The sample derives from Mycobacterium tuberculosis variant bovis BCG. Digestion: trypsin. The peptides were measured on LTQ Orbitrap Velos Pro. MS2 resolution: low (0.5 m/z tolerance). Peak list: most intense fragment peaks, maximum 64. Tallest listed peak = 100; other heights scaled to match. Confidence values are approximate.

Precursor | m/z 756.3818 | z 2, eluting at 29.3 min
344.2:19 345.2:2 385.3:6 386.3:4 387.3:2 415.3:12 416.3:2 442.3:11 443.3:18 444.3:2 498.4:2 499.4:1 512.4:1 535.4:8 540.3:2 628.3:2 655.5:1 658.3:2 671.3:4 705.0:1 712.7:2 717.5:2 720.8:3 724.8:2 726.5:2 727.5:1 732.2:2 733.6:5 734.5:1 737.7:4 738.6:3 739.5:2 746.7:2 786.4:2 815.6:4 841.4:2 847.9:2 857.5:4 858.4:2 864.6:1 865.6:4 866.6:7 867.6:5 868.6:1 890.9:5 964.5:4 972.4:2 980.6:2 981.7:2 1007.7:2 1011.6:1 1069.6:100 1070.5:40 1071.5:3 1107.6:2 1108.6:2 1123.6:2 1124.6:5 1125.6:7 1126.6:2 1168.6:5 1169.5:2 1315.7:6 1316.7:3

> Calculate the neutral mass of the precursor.
1510.749 Da. Working: subtract the proton mass 1.00728 from the m/z, then multiply by 2.

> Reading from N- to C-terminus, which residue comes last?
Arginine, i.e. R.

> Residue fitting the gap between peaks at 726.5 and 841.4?
Spacing 114.9 -> aspartate (D), residue mass 115.0.

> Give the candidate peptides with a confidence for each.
{"PVFVPDADNDPVAR": "99%"}

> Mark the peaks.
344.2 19 b3
345.2 2 n/a
385.3 6 n/a
386.3 4 n/a
387.3 2 n/a
415.3 12 a4
416.3 2 n/a
442.3 11 y4
443.3 18 b4
444.3 2 b4 iso1
498.4 2 n/a
499.4 1 n/a
512.4 1 n/a
535.4 8 y10(2+)
540.3 2 n/a
628.3 2 n/a
655.5 1 n/a
658.3 2 y12(2+)
671.3 4 y6
705.0 1 n/a
712.7 2 n/a
717.5 2 n/a
720.8 3 n/a
724.8 2 n/a
726.5 2 b7
727.5 1 n/a
732.2 2 n/a
733.6 5 n/a
734.5 1 n/a
737.7 4 n/a
738.6 3 n/a
739.5 2 n/a
746.7 2 n/a
786.4 2 y7
815.6 4 n/a
841.4 2 b8
847.9 2 n/a
857.5 4 y8
858.4 2 y8 iso1
864.6 1 n/a
865.6 4 n/a
866.6 7 n/a
867.6 5 n/a
868.6 1 n/a
890.9 5 n/a
964.5 4 n/a
972.4 2 y9
980.6 2 n/a
981.7 2 n/a
1007.7 2 n/a
1011.6 1 n/a
1069.6 100 y10
1070.5 40 n/a
1071.5 3 n/a
1107.6 2 n/a
1108.6 2 n/a
1123.6 2 n/a
1124.6 5 n/a
1125.6 7 n/a
1126.6 2 n/a
1168.6 5 y11
1169.5 2 y11 iso1
1315.7 6 y12
1316.7 3 y12 iso1

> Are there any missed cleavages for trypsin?
Count: 0.

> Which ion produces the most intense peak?
The ion y10 gives the peak at m/z 1069.6; it corresponds to the last 10 residues (PDADNDPVAR), charge 1+.

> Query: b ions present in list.
b3, b4, b7 and b8.

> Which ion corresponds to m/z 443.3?
m/z 443.3 is b4: the first 4 residues (PVFV), charge 1+.